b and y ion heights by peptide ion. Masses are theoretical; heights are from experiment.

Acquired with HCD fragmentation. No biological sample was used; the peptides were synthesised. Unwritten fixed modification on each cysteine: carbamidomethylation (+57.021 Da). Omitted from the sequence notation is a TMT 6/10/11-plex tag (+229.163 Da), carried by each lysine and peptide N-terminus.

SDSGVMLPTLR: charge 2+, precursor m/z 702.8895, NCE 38
175.119 66 y1
288.203 12 y2
317.202 15 b1
389.251 2 y3
432.229 51 b2
486.303 25 y4
519.261 8 b3
576.283 24 b4
599.388 8 y5
675.351 67 b5
730.428 10 y6
806.392 100 b6
829.496 3 y7
886.518 11 y8
919.476 57 b7
973.550 62 y9
1016.528 2 b8
1088.577 12 y10
1117.576 7 b9
1230.660 8 b10

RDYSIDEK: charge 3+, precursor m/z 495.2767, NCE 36
193.639 3 b1++
251.153 48 b2++
332.684 3 b3++
376.200 26 b4++
376.276 44 y1
432.742 9 b5++
490.256 100 b6++
501.298 4 b2
505.318 72 y2
554.777 9 b7++
620.345 73 y3
664.362 39 b3
733.429 14 y4
751.394 11 b4
820.461 7 y5
979.505 14 b6
983.525 11 y6

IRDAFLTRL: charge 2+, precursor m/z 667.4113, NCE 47
132.102 25 y1
288.203 32 y2
343.213 50 b4++
343.254 96 b1
389.251 39 y3
416.748 50 b5++
473.290 32 b6++
499.355 46 b2
601.864 14 b8++
614.382 75 b3
649.403 14 y5
685.419 36 b4
720.440 100 y6
832.488 57 b5
835.467 18 y7
945.572 18 b6

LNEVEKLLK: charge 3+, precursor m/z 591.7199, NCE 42
343.254 46 b1
376.276 100 y1
457.297 23 b2
480.355 28 y4++
489.360 50 y2
544.876 16 y5++
586.340 74 b3
594.410 23 y6++
602.444 36 y3
642.900 27 b7++
658.931 12 y7++
685.408 26 b4
699.442 21 b8++
715.953 40 y8++
814.451 27 b5
959.702 4 y4
1088.744 7 y5
1284.793 4 b7

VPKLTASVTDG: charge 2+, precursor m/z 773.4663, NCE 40
191.066 8 y2
292.114 7 y3
329.239 100 b1
426.291 2 b2
499.344 47 b5++
534.863 48 b6++
578.379 87 b7++
627.913 13 b8++
678.437 5 b9++
735.950 13 b10++
783.549 5 b3
896.633 3 b4
997.681 3 b5
1068.718 3 b6
1120.641 2 y9
1155.750 3 b7
1217.694 18 y10

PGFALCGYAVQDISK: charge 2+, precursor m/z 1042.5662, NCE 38
327.223 3 b1
376.276 86 y1
384.244 56 b2
463.308 89 y2
531.313 100 b3
576.392 96 y3
602.350 98 b4
691.419 26 y4
715.434 43 b5
819.477 28 y5
875.465 25 b6
918.546 16 y6
932.486 24 b7
989.583 15 y7
1095.549 24 b8
1152.646 4 y8
1166.587 27 b9
1209.668 9 y9
1265.655 10 b10
1369.698 6 y10
1482.782 3 y11
1508.740 13 b12
1553.819 4 y12
1621.825 2 b13

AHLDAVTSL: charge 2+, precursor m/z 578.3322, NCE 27
132.102 3 y1
219.134 21 y2
320.182 20 y3
333.692 19 b4++
369.211 100 b5++
418.745 62 b6++
419.250 28 y4
438.266 5 b2
469.269 46 b7++
490.287 2 y5
512.785 13 b8++
551.350 4 b3
666.377 7 b4
737.414 14 b5
836.483 27 b6
937.530 5 b7